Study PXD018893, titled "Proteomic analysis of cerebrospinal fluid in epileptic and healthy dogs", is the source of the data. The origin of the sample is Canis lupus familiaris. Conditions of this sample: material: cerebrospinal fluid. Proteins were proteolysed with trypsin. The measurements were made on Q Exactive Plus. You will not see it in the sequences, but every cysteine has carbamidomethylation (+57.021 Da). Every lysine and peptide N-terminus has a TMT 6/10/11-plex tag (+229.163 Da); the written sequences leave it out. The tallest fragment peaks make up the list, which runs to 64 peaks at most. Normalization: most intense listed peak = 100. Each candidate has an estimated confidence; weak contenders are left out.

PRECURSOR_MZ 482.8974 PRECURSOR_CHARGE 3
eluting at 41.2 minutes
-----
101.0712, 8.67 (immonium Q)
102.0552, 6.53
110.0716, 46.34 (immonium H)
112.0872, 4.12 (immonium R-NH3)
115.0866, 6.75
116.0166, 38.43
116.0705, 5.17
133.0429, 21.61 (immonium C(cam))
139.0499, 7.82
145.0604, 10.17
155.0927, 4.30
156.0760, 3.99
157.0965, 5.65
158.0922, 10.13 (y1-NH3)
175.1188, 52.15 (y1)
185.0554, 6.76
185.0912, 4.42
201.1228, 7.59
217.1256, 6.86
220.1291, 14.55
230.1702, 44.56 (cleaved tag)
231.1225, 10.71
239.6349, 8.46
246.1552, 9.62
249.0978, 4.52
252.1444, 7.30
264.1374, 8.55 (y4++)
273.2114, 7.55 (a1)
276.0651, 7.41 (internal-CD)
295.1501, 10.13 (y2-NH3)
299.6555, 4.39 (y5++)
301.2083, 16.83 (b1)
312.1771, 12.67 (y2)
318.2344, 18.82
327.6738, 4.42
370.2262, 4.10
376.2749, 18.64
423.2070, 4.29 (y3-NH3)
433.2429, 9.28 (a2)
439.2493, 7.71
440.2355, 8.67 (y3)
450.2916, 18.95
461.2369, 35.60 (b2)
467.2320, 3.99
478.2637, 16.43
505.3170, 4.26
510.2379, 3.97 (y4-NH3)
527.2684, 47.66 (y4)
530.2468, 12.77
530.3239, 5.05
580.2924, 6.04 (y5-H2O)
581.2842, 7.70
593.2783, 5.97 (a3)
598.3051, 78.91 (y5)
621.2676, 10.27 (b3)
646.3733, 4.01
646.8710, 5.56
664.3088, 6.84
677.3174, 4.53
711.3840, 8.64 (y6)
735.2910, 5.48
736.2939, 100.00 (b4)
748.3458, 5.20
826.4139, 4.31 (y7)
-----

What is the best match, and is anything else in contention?
* ACCDIASQHR - 99%

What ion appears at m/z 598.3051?
The ion y5 gives the peak at m/z 598.3051; it corresponds to the last 5 residues (ASQHR), charge 1+.

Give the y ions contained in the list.
y1, y2, y3, y4, y5, y6 and y7.

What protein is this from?
Complement C5 (C5, A0A8I3NVC1), residues 730 to 739; it is shared, with other genes numbering 1.